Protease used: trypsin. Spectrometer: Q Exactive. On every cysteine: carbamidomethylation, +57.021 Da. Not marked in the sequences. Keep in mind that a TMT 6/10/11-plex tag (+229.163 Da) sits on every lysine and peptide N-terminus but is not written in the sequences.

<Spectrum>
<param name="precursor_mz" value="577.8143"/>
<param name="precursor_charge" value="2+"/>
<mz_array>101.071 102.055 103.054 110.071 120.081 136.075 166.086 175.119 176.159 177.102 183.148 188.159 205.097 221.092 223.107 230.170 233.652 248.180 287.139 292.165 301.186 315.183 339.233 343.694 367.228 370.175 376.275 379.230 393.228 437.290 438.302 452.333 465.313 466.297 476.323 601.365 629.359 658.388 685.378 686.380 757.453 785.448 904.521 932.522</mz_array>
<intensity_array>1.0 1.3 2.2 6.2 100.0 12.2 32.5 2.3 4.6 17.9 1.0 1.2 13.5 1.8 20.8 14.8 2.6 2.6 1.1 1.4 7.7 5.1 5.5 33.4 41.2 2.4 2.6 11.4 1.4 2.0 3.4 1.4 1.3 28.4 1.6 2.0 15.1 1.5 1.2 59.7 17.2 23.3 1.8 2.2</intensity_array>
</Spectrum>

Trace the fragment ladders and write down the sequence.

Converting the precursor at m/z 577.8143 (2+) to neutral mass gives 1153.614 Da.

y ions in order from the C-terminus, measured from water plus a proton (19.018):
y1 166.086: +147.068 = F
y2 223.107: +57.021 = G
y3 370.175: +147.068 = F
Last y -> MH+ (whole peptide): 784.45 = an open gap

Series: b; read from: N-terminus; start: a proton (1.007):
b1 367.228: +366.221 = H with the terminal +229.16
b2 466.297: +99.069 = V
b3 629.359: +163.062 = Y
b4 686.380: +57.021 = G
b5 785.448: +99.068 = V
b6 932.522: +147.074 = F
The whole peptide (MH+ - H2O) lies 204.09 above the last b ion, matching possibly F + G

The matched sequence, HVYGVFGF, has a theoretical mass of 1153.612 Da.

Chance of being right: 99%
Peak assignments:
m/z 110.071: H immonium
m/z 120.081: F immonium
m/z 136.075: Y immonium
m/z 166.086: y1
m/z 205.097: y2-H2O
m/z 221.092: YG internal
m/z 223.107: y2
m/z 230.170: tag ion
m/z 339.233: a1
m/z 343.694: b4++
m/z 367.228: b1
m/z 370.175: y3
m/z 393.228: b5++
m/z 438.302: a2
m/z 466.297: b2
m/z 601.365: a3
m/z 629.359: b3
m/z 658.388: a4
m/z 686.380: b4
m/z 757.453: a5
m/z 785.448: b5
m/z 904.521: a6
m/z 932.522: b6